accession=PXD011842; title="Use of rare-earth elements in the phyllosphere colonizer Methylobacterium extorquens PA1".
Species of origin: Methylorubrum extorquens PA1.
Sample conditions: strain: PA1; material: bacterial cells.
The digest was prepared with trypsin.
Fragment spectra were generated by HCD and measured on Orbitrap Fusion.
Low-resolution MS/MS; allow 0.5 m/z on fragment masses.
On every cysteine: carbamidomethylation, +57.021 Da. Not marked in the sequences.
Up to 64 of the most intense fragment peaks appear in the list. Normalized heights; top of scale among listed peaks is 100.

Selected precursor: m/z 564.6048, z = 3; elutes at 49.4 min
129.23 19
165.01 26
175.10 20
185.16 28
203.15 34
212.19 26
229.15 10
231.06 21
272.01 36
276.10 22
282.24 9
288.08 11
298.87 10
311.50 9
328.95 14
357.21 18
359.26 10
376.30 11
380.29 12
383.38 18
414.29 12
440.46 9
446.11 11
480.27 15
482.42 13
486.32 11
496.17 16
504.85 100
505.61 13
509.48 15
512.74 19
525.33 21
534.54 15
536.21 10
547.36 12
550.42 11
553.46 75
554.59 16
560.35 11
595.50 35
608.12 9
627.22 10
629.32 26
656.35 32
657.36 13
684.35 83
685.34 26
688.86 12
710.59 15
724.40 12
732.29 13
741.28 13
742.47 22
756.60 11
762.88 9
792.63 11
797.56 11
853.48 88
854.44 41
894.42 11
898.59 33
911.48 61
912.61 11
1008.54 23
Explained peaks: 175.10: y1 +R; 482.42: y3 +CF; 595.50: y4 +L; 797.56: y6 +SD; 911.48: y8 +GG; 1008.54: y9 +P; 504.85: y9(2+); 357.21: b3 +ARE; 553.46: b5 +PV; 684.35: b6 +M; 894.42: y8-NH3; 525.33: a5; 554.59: b5 M+1; 685.34: b6 M+1; 912.61: y8 M+1
Leading candidate: AREPVMPGGSDLCFR
Probability correct: 99%
Formula: C71H114N22O22S2; Calculated monoisotopic mass: 1690.7919 Da; Matched intensity: 37%; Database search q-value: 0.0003; Precursor neutral mass: 1690.793 Da; Order not fixed by the main ion series: A1-E3, P4-V5, S10-D11, C13-F14